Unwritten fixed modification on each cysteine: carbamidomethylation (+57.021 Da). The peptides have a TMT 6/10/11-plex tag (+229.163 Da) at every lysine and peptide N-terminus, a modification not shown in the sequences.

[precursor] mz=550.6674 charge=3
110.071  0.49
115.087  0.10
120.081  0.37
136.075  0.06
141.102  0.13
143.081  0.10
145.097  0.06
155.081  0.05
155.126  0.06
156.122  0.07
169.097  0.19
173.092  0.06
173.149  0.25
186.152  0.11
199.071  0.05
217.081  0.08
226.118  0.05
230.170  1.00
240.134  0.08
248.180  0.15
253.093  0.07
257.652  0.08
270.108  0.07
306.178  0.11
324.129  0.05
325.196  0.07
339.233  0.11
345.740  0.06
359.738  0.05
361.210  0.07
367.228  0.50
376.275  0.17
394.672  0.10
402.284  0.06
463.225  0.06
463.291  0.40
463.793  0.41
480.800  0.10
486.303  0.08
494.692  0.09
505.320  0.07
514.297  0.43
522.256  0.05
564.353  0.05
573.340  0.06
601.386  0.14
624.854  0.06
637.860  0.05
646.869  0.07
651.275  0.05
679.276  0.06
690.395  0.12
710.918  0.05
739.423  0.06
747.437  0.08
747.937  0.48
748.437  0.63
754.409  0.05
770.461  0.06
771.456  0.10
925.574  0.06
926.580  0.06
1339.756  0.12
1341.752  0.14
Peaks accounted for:
376.275: y1
505.320: y2
690.395: y4
361.210: b1
359.738: b2²⁺
480.800: b4²⁺
573.340: b6²⁺
637.860: b7²⁺
230.170: cleaved tag
Candidate sequences:
#1 MKLEGQEK (prob. 0.90)
Precursor error: +0.8 ppm; Backbone bonds with an ion: 5 of 7; Protein match: Inter-alpha-trypsin inhibitor heavy chain H1 (ITIH1, Q0VCM5); Protein positions: 574-581; Neutral mass: 1648.980 Da; Stretches of unproven order: L3-E4, G5-Q6

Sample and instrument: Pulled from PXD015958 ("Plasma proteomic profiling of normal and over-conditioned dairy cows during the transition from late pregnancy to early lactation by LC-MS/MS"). The origin of the sample is Bos taurus. Recorded for this sample: strain: Holstein; material: blood plasma. Digestion enzyme: trypsin. Spectra from Q Exactive Plus.